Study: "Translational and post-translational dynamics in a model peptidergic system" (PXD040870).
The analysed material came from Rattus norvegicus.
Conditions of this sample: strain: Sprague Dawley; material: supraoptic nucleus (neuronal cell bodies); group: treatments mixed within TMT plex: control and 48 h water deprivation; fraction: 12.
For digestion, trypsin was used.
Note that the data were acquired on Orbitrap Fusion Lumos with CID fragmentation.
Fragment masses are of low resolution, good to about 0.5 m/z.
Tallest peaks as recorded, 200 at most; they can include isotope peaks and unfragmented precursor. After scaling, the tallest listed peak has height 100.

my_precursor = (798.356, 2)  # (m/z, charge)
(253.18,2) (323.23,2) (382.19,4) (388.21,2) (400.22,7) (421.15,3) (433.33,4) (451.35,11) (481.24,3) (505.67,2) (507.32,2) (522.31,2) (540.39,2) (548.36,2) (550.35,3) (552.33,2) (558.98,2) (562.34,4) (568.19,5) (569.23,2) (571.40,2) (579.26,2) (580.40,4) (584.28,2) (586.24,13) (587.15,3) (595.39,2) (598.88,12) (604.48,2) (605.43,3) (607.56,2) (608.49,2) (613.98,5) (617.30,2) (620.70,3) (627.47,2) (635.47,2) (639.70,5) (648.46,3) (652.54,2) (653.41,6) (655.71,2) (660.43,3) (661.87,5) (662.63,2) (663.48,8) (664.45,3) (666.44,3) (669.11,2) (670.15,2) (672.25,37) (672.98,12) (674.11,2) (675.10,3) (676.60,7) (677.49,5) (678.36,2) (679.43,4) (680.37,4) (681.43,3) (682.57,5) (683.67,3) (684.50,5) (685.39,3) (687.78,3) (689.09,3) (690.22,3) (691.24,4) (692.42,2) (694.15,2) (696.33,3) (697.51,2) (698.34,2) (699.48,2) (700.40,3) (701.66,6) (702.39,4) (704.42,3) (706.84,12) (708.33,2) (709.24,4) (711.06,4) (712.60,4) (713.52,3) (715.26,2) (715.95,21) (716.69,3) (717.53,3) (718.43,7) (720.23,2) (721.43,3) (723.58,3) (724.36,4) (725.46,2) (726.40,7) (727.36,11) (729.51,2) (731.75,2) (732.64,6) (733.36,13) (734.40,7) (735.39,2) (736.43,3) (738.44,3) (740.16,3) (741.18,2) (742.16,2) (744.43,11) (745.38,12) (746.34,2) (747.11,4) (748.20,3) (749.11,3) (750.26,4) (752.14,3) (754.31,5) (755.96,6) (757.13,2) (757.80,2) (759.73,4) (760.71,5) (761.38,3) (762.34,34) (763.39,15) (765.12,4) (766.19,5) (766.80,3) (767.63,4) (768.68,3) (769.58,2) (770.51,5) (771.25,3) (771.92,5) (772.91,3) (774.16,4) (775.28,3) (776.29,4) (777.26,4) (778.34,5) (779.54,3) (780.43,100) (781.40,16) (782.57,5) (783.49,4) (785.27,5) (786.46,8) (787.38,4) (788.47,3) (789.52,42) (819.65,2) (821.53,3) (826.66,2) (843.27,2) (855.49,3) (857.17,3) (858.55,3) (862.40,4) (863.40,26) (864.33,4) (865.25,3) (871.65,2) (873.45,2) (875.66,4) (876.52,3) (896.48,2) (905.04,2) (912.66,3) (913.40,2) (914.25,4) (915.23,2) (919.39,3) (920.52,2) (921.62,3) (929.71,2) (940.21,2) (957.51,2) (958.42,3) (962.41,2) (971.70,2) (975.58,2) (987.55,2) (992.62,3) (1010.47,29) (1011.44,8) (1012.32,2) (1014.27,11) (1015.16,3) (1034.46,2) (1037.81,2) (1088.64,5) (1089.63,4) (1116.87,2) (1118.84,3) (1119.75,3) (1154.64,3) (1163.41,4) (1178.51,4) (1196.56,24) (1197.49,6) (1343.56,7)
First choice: [TMTpro]-QEDGEFWM[Oxidation]SF
ID confidence: firm
Modifications: a TMTpro tag on the N-terminus and oxidation on M8
Cleavages seen: 8 of 9
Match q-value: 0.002
Source protein: Calpain-2 catalytic subunit (Capn2, Q07009)
Protein positions: 319-328
Species: Rattus norvegicus
Precursor neutral mass: 1594.697 Da
Order not shown by the fragments: S9-F10
Identified fragments: y2 at 253.18; y3 at 400.22; b1 at 433.33; b2 at 562.34; y4 at 586.24; y4 M+1 at 587.15; y5-18 at 715.26; y5 at 733.36; p-18^2 at 789.52; y6 at 862.40; b5 at 863.40; b5 M+1 at 864.33; y7 at 919.39; y7 M+1 at 920.52; b6 at 1010.47; b6 M+1 at 1011.44; y9 at 1163.41; b7-18 at 1178.51; b7 at 1196.56; b7 M+1 at 1197.49; b8 at 1343.56